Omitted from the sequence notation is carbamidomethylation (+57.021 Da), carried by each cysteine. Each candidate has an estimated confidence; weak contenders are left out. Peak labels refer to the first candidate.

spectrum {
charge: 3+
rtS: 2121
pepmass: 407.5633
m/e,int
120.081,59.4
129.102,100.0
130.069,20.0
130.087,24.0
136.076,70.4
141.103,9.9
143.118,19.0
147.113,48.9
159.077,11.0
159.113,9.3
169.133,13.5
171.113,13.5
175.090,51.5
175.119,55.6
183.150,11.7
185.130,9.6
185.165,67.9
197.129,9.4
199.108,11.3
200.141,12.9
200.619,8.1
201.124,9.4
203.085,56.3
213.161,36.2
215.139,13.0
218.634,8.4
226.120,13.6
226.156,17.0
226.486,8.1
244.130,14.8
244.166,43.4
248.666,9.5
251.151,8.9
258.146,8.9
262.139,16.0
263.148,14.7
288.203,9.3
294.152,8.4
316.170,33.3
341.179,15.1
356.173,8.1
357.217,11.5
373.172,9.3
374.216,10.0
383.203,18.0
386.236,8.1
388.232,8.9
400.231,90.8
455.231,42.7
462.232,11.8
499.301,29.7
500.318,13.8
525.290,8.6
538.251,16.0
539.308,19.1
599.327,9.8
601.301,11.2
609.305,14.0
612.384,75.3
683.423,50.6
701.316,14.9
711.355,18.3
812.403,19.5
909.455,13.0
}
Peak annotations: y1 (175.119) | a2 (185.165) | b2 (213.161) | y8++ (455.231) | y4 (539.308) | y6 (711.355) | y7 (812.403) | y8 (909.455)
Assignment: VLVPTGDHINR
P(correct): 99%
Monoisotopic mass: 1219.6673 Da; Explained intensity: 18%; Bonds covered: 6 of 10; Neutral mass: 1219.668 Da

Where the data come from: The sample analysed here came from Sporothrix sp. Protease for the digest: trypsin. Fragment spectra were generated by HCD and measured on Orbitrap Exploris 480.